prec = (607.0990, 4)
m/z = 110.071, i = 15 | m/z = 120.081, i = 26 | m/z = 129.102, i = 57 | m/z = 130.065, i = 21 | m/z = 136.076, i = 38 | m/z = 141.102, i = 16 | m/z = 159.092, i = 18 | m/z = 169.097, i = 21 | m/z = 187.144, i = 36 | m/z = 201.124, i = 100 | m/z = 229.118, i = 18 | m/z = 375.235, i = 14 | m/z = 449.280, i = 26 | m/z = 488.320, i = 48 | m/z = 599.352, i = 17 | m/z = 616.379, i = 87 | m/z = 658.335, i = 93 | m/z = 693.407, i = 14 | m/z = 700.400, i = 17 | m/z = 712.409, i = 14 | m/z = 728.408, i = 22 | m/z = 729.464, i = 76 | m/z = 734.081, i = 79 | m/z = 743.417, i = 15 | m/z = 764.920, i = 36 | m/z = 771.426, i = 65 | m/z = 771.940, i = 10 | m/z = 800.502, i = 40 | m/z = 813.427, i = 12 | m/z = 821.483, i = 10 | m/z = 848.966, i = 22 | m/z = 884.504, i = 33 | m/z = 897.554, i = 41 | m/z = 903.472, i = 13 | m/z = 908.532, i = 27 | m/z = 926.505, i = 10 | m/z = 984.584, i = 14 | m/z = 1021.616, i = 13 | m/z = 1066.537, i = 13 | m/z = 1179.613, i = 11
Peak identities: 375.235 [y3 +RTV]; 488.320 [y4 +I]; 616.379 [y5 +Q]; 729.464 [y6 +L]; 800.502 [y7 +A]; 897.554 [y8 +P]; 449.280 [y8++]; 984.584 [y9 +S]; 700.400 [y18+++]; 658.335 [b6]; 771.426 [b7 +I]; 884.504 [b8 +L]; 764.920 [b13++]; 848.966 [b15++ +PA]; 201.124 [y2-H2O]; 599.352 [y5-NH3]; 141.102 [int PA-CO]; 169.097 [int PA]; 229.118 [int LD]; 159.092 [Imm-W]
Assignment: GRICLDILKDKWSPALQIRTV (prob. 99%)
Elemental formula: C109H185N31O29S; Theoretical neutral mass: 2424.3675 Da; Mass error: -0.3 ppm; Bond coverage: 11 of 20; Protein: Ubiquitin-conjugating enzyme E2 N (UBE2N, P61088); Measured neutral mass: 2424.367 Da; Residues whose order the peaks leave open: G1-I3, C4-D6, K9-W12, R19-V21

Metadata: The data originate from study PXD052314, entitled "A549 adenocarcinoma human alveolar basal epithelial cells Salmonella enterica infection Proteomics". Species listed for the study: Escherichia coli and Homo sapiens. Sample details: strain: A549; material: cells. No protease was added before measurement. Spectra from Orbitrap Exploris 480, fragmentation method HCD.